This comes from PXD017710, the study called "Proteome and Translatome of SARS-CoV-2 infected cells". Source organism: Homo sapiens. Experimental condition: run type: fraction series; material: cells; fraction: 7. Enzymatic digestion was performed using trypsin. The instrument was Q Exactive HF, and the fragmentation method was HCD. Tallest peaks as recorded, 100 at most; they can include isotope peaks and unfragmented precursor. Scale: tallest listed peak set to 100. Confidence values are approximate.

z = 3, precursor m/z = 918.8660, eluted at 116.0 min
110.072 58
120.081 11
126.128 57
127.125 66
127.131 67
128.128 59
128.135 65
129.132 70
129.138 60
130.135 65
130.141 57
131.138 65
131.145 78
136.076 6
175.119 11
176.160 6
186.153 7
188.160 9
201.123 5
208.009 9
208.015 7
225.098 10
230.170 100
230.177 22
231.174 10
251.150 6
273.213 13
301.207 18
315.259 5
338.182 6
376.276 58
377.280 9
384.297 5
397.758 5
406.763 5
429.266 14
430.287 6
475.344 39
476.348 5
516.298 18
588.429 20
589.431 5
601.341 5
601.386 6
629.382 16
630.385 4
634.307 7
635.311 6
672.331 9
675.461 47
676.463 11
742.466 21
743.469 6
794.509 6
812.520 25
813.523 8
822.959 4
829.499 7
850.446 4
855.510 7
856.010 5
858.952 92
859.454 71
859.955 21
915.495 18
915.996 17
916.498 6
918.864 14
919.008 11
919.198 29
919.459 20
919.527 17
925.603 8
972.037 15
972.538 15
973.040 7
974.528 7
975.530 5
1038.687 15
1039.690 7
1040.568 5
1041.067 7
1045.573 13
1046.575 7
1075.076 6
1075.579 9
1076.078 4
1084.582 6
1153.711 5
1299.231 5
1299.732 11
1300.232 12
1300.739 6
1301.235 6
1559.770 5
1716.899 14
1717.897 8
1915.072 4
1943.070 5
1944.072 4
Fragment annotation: y1 +K[TMT6plex] = 376.28; y2 +V = 475.34; y3 +I = 588.43; y4 +S = 675.46; y5 +H = 812.52; y5++ = 406.76; y6 +L = 925.60; y7 +I = 1038.69; y8 +D = 1153.71; y13++ = 855.51; b1 +[TMT6plex]-A = 301.21; b2 +Q = 429.27; b3 +S = 516.30; b4 +L = 629.38; b5 +L = 742.47; b6 +S = 829.50; b8 +TD = 1045.57; b9++ +R = 601.34; b14 = 1716.90; b14++ = 858.95; b15++ +I = 915.50; b16 +L = 1943.07; b16++ = 972.04; b17++ +H = 1040.57; y5-H2O = 794.51; y5-H2O++ = 397.76; b18-H2O++ = 1075.08; b18-NH3++ = 1075.58; a1 = 273.21; a4 = 601.39; a16 = 1915.07; p+++ = 918.86; internal SL = 201.12; internal HS = 225.10; internal LH = 251.15; internal LHS = 338.18; immonium H = 110.07; intact tag = 230.17; reporter = 126.13; reporter = 127.13; reporter = 127.13; reporter = 128.13; reporter = 128.14; reporter = 129.13; reporter = 129.14; reporter = 130.14; reporter = 130.14; reporter = 131.14; reporter = 131.15; intact tag M+1 = 231.17; y1 M+1 = 377.28; y2 M+1 = 476.35; y3 M+1 = 589.43; b4 M+1 = 630.39; y4 M+1 = 676.46; b5 M+1 = 743.47; y5 M+1 = 813.52; y13++ M+1 = 856.01; b14++ M+1 = 859.45; b14++ M+2 = 859.96; b15++ M+1 = 916.00; b15++ M+2 = 916.50; p+++ M+1 = 919.20; p+++ M+2 = 919.53; b16++ M+1 = 972.54; b16++ M+2 = 973.04; y7 M+1 = 1039.69; b17++ M+1 = 1041.07; b8 M+1 = 1046.58; b18-NH3++ M+1 = 1076.08; b14 M+1 = 1717.90; b16 M+1 = 1944.07
Proposed peptides:
  [TMT6plex]-AQSLLSTDREASIDILHSIVK[TMT6plex]: 0.99
PTMs: a TMT 6/10/11-plex tag on the N-terminus and a TMT 6/10/11-plex tag on K21
Formula: C115[13C]8H210N30[15N]2O38
Theoretical neutral mass: 2753.5693 Da
Intensity explained: 88%
Protein match: 26S proteasome non-ATPase regulatory subunit 11 (PSMD11, O00231)
Location: 12-32
Protein's organism: Homo sapiens